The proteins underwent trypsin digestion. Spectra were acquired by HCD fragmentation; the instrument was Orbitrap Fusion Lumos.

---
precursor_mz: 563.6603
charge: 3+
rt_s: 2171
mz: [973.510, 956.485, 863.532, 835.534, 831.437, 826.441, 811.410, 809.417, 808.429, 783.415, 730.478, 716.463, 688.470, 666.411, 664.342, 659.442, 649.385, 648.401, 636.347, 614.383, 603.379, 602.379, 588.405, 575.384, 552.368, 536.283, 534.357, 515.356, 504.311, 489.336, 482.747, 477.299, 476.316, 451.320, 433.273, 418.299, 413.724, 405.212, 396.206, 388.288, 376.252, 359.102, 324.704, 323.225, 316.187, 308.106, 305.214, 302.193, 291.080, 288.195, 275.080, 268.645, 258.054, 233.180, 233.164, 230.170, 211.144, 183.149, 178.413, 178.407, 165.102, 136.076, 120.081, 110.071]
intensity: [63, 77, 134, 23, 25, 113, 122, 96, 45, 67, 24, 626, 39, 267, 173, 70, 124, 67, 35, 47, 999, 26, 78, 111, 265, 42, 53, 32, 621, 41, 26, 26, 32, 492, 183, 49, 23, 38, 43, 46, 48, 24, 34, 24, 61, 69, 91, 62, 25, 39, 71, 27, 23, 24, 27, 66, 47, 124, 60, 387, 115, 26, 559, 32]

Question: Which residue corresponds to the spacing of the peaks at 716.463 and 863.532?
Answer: The difference is 147.069, which corresponds to phenylalanine (F), residue mass 147.068.

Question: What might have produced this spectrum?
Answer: [TMTpro]-QAVIFC[Carbamidomethyl]NTK[TMTpro]
Match confidence: confident, 99%

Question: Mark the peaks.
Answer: {"451.320": "y1", "552.368": "y2", "666.411": "y3", "826.441": "y4", "413.724": "y4^2", "973.510": "y5", "433.273": "b1", "504.311": "b2", "603.379": "b3", "716.463": "b4", "863.532": "b5", "534.357": "y2-18", "648.401": "y3-18", "649.385": "y3-17", "324.704": "y3-18^2", "808.429": "y4-18", "809.417": "y4-17", "405.212": "y4-17^2", "956.485": "y5-17", "476.316": "a2", "575.384": "a3", "688.470": "a4", "835.534": "a5", "275.080": "internal C[Carbamidomethyl]N", "308.106": "internal FC[Carbamidomethyl]", "120.081": "imm F", "305.214": "whole tag"}

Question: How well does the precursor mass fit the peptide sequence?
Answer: Taking 563.6598 as the calculated m/z, the error equals +0.8 ppm.

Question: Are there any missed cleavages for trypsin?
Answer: No.